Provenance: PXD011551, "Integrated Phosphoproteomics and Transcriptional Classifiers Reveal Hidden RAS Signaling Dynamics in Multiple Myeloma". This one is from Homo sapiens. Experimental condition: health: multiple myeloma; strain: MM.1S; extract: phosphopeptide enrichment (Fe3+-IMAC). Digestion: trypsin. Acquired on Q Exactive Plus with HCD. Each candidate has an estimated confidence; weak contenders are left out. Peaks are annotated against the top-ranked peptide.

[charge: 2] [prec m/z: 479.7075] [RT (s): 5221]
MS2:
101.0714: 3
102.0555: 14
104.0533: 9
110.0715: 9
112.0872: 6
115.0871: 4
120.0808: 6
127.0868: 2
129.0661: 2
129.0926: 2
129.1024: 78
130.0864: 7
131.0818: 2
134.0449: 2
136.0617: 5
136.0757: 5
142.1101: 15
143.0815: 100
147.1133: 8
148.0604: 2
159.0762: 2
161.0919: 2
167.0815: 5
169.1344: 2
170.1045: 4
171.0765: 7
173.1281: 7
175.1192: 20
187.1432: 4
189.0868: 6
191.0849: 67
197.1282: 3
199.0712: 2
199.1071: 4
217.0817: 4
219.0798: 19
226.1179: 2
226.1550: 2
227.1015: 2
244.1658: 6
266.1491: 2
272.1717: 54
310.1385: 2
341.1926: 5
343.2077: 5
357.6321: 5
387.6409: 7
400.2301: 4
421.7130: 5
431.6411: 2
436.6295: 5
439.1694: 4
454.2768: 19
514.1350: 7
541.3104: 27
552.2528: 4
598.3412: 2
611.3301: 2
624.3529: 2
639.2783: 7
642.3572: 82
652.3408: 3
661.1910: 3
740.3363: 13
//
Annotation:
175.1192  y1+
272.1717  y2+
439.1694  y3+
552.2528  y4+
740.3363  y6+
219.0798  b2+
341.1926  y3-H3PO4+
454.2768  y4-H3PO4+
541.3104  y5-H3PO4+
642.3572  y6-H3PO4+
191.0849  a2+
161.0919  TS-CO internal
171.0765  TS-H2O internal
189.0868  TS internal
104.0533  M immonium
112.0872  R-NH3 immonium
Candidate sequences:
1) SMTSLS[+79.9663]PR (prob. 99%)
Mods: phosphorylation on S6; Elemental formula: C35H64N11O16PS; Theoretical neutral mass: 957.3991 Da; Intensity explained: 48%; Backbone bonds with an ion: 5 of 7; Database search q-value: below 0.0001; Observed mass: 957.400 Da